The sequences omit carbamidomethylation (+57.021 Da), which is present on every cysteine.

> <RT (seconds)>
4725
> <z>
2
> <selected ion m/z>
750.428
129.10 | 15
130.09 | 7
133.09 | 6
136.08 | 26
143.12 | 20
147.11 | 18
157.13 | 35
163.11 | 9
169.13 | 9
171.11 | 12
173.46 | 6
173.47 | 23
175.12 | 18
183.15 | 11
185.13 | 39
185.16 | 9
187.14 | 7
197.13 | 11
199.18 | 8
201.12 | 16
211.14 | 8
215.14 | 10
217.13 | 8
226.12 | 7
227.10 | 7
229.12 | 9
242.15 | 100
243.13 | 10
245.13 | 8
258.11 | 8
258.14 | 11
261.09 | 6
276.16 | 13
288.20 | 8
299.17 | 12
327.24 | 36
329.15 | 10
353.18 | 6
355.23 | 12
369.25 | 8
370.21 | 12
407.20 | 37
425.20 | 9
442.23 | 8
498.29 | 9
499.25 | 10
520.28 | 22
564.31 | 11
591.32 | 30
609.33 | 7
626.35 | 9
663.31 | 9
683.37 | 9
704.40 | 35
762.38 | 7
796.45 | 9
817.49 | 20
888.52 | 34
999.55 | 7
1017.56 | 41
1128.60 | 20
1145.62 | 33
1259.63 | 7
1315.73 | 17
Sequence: IAGLQEAILAIMEK
Estimated confidence: secure, 99%
Molecular formula: C67H118N16O20S; Bonds covered: 12 of 13; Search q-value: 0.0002; Neutral mass: 1498.841 Da
Assignments:
129.10  y1-H2O
130.09  y1-NH3
143.12  GL-CO internal
147.11  y1
157.13  a2
171.11  GL internal
185.13  b2
242.15  b3
258.11  QE internal
258.14  y2-H2O
261.09  ME internal
276.16  y2
299.17  GLQ internal
327.24  a4
329.15  QEA internal
355.23  b4
369.25  AILA internal
370.21  AGLQ internal
407.20  y3
442.23  LQEA internal
520.28  y4
564.31  y10-H2O++
591.32  y5
683.37  b7
704.40  y6
796.45  b8
817.49  y7
888.52  y8
999.55  y9-H2O
1017.56  y9
1128.60  y10-NH3
1145.62  y10
1315.73  y12

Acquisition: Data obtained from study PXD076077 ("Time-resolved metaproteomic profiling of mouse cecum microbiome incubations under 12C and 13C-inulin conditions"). Proteins were subjected to digestion with trypsin. Which instrument and fragmentation? Orbitrap Fusion and HCD.